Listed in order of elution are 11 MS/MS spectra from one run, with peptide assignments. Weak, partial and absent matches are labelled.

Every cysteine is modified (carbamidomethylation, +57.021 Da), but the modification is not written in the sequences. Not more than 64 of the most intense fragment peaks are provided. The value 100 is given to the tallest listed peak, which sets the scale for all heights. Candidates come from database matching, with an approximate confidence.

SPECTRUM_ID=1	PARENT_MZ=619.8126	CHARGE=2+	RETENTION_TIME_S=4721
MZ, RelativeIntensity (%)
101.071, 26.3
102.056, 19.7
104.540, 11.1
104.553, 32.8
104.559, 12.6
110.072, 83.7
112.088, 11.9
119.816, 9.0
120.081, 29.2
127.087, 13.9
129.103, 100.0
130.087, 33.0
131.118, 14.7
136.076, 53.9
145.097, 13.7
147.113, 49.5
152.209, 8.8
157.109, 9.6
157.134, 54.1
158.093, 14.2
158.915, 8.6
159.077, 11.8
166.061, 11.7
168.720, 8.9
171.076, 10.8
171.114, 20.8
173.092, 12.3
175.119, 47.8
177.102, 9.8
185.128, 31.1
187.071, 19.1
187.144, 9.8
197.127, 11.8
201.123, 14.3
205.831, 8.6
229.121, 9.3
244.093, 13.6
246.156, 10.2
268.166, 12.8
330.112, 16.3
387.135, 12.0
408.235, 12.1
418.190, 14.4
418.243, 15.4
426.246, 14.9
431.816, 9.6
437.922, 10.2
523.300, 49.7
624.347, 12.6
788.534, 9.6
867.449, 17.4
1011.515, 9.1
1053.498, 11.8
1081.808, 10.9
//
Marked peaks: no assignments
Matches: no confident match

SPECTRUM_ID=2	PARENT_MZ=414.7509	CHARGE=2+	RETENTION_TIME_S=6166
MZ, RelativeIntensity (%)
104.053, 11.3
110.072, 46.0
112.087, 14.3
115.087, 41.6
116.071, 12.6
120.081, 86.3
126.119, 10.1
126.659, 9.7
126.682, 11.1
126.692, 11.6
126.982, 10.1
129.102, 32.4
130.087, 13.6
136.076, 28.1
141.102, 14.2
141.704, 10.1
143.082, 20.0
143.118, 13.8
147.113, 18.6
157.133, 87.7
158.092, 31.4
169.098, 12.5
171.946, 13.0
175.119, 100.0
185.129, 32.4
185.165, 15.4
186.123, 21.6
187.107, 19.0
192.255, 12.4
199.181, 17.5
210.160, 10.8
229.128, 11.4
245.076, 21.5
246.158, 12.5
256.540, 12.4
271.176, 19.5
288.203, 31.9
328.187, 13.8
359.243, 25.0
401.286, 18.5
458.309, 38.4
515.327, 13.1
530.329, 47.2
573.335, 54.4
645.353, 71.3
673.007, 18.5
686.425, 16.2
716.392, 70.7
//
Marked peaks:
| m/z | ion |
|---|---|
| 175.119 | y1 |
| 246.158 | y2 |
| 359.243 | y3 |
| 458.309 | y4 |
| 573.335 | y5 |
| 686.425 | y6 |
| 143.082 | b2 |
| 158.092 | y1-NH3 |
| 229.128 | y2-NH3 |
| 115.087 | a2 |
| 328.187 | internal IDV |
| 112.087 | imm. R-NH3 |
Matches:
1. AAIDVLAR	95%
Precursor error: +0.9 ppm
Protein match: Multifunctional fusion protein (murE, A0ABR4R9Y4)

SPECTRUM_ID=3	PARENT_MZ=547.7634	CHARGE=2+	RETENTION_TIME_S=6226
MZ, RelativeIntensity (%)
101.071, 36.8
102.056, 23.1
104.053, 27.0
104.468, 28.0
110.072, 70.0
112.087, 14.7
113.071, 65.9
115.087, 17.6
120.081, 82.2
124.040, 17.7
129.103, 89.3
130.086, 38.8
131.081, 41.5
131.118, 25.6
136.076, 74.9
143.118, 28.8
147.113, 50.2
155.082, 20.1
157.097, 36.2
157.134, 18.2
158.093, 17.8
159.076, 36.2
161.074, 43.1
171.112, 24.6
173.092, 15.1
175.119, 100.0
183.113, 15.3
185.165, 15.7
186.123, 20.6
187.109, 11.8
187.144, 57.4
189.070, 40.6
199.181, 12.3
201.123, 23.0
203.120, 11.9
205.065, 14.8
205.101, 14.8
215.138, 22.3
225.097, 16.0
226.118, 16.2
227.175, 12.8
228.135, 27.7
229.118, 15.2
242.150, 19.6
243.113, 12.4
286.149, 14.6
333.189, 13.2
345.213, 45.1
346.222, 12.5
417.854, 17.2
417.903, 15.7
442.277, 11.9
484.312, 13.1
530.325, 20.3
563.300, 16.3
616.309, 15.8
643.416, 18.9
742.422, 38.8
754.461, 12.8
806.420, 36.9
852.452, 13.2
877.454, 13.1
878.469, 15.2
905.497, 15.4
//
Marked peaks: no assignments
Matches: unidentified

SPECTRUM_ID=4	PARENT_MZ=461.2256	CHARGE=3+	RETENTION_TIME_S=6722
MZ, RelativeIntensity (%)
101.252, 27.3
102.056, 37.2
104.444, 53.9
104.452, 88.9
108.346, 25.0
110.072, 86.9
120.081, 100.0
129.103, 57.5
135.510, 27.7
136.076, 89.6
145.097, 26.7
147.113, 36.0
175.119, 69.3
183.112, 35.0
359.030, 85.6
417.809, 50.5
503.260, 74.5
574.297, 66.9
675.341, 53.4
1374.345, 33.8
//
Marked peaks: no assignments
Matches: none found

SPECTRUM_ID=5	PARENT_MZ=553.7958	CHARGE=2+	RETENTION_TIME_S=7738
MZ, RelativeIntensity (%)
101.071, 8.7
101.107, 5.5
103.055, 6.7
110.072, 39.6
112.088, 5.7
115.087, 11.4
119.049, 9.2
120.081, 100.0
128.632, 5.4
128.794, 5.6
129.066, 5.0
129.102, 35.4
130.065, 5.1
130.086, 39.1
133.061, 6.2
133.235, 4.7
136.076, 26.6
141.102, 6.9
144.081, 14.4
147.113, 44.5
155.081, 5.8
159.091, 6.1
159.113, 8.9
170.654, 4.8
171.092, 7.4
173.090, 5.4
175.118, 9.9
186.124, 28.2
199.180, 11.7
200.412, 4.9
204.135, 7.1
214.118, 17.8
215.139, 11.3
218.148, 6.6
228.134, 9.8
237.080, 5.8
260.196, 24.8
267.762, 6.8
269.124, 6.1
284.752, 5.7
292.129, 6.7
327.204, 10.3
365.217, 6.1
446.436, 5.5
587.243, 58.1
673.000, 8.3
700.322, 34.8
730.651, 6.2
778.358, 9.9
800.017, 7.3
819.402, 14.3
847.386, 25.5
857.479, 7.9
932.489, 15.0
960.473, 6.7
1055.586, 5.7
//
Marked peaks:
| m/z | ion |
|---|---|
| 147.113 | y1 |
| 260.196 | y2 |
| 700.322 | b6 |
| 847.386 | b7 |
| 960.473 | b8 |
| 129.102 | y1-H2O |
| 130.086 | y1-NH3 |
| 101.071 | a1 |
| 101.107 | imm. K |
| 120.081 | imm. F |
Matches:
1. QDQKEAFLK	40%

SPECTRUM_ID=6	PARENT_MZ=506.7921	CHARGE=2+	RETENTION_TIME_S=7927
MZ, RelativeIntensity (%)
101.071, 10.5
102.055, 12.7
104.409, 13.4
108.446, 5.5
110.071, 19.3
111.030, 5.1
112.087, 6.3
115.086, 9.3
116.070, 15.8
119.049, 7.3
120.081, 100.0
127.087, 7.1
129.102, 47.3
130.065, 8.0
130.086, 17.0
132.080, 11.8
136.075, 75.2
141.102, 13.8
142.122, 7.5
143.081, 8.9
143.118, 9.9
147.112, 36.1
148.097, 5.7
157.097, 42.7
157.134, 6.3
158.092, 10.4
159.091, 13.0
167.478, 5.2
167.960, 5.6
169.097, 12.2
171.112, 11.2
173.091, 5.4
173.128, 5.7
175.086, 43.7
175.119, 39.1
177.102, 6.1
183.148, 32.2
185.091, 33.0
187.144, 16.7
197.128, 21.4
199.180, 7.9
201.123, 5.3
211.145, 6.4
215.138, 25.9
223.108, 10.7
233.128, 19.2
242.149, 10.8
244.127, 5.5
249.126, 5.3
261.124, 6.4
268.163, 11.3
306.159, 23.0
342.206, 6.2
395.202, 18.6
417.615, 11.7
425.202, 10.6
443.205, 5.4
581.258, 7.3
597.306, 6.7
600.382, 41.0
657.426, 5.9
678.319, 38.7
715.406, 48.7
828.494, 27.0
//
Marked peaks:
| m/z | ion |
|---|---|
| 175.119 | y1 |
| 600.382 | y6 |
| 715.406 | y7 |
| 828.494 | y8 |
| 185.091 | b2 |
| 158.092 | y1-NH3 |
| 157.097 | a2 |
| 242.149 | internal GAL |
| 112.087 | imm. R-NH3 |
Matches:
1. SPIDGALLAR	75%

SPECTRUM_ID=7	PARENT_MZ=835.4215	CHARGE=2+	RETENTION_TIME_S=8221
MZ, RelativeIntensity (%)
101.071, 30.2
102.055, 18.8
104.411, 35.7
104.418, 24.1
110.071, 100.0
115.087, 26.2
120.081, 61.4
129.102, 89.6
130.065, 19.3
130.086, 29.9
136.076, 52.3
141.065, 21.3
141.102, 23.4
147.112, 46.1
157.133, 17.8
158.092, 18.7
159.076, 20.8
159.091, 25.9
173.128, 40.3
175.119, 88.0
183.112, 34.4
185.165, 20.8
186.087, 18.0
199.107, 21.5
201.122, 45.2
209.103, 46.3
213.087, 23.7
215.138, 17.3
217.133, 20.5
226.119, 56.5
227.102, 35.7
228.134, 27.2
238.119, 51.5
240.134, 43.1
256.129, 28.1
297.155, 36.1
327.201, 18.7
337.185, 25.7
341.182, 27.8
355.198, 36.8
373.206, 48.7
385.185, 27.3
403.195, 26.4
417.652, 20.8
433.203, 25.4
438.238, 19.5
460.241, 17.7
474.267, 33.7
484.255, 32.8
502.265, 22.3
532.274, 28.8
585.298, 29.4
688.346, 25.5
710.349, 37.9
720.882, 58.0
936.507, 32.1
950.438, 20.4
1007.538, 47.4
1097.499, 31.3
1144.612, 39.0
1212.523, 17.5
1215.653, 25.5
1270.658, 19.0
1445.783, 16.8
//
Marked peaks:
| m/z | ion |
|---|---|
| 175.119 | y1 |
| 710.349 | y6 |
| 936.507 | y8 |
| 1007.538 | y9 |
| 1144.612 | y10 |
| 1215.653 | y11 |
| 720.882 | y13^2 |
| 158.092 | y1-NH3 |
| 460.241 | y8-NH3^2 |
| 297.155 | internal PQA |
| 101.071 | imm. Q |
| 110.071 | imm. H |
| 136.076 | imm. Y |
Matches:
1. NDPQAHALLGSLYDR	95%
Precursor error: +3.9 ppm
Protein match: Heme biosynthesis-associated TPR protein (hemY, A0ABR4RCV2)

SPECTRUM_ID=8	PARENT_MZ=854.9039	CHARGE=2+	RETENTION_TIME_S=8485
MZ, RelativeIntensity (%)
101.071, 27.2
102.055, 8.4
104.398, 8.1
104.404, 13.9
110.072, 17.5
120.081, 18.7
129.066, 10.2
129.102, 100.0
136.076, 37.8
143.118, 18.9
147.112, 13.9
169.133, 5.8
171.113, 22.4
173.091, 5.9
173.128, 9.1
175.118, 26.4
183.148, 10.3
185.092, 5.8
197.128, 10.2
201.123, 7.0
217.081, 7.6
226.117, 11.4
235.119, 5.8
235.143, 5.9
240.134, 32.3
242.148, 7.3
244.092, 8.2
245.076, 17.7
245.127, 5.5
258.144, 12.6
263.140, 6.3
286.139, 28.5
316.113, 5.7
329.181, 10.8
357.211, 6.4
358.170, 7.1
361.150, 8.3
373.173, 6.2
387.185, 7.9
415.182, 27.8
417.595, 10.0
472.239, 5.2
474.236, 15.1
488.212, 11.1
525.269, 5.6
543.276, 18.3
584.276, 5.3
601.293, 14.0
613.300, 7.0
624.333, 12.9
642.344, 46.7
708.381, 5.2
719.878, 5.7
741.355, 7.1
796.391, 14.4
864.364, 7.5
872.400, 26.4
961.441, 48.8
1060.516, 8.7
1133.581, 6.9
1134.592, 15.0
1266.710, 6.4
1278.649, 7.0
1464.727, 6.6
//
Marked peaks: no assignments
Matches: no peptide assigned

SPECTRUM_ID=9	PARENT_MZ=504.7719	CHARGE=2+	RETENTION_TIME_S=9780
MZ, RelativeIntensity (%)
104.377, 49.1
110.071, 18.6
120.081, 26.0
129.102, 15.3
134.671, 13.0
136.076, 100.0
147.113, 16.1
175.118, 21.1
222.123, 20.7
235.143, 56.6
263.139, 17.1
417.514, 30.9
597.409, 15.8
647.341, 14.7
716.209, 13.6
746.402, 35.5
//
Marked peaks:
| m/z | ion |
|---|---|
| 647.341 | y5 |
| 746.402 | y6 |
| 263.139 | b2 |
| 235.143 | a2 |
| 136.076 | imm. Y |
Matches:
1. YVVMPMRI	60%

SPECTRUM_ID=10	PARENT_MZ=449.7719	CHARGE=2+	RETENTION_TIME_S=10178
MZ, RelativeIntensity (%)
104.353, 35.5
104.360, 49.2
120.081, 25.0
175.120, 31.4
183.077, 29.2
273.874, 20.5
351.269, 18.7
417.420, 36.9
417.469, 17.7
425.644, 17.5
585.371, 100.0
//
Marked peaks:
| m/z | ion |
|---|---|
| 175.120 | y1 |
| 585.371 | y5 |
| 183.077 | b2-H2O |
Matches:
1. [Acetyl]-SAIPLTVR	65%

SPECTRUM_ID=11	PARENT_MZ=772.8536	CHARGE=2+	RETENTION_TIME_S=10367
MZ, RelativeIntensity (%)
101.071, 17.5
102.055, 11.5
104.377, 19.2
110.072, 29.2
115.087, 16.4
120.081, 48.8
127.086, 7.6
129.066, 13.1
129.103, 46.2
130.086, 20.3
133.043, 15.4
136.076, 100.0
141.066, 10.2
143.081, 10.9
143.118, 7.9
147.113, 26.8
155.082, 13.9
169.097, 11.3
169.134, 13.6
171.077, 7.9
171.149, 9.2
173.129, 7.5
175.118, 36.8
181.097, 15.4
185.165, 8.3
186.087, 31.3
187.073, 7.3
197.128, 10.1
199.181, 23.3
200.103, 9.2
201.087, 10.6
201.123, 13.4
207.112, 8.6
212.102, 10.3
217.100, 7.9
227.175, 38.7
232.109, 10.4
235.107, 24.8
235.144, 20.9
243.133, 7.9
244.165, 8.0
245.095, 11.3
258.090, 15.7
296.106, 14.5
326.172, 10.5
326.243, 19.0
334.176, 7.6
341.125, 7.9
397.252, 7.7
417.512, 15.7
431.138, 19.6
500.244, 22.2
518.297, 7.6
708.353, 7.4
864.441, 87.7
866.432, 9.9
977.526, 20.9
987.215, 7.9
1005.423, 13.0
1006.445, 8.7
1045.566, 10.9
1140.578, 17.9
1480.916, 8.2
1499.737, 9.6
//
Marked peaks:
| m/z | ion |
|---|---|
| 175.118 | y1 |
| 864.441 | y7 |
| 977.526 | y8 |
| 1140.578 | y9 |
| 245.095 | b2 |
| 181.097 | b2-CH4SO |
| 341.125 | b3-CH4SO |
| 217.100 | a2 |
| 101.071 | imm. Q |
| 133.043 | imm. C(cam) |
| 136.076 | imm. Y |
Matches:
1. M[Oxidation]PCYLPVMQYAR	65%

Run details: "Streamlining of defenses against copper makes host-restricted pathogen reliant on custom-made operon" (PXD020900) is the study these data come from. Sample species: Bordetella bronchiseptica. Experimental condition: material: cells; medium: Stainer-Scholte medium. For digestion, trypsin was used. Spectrometer: Q Exactive.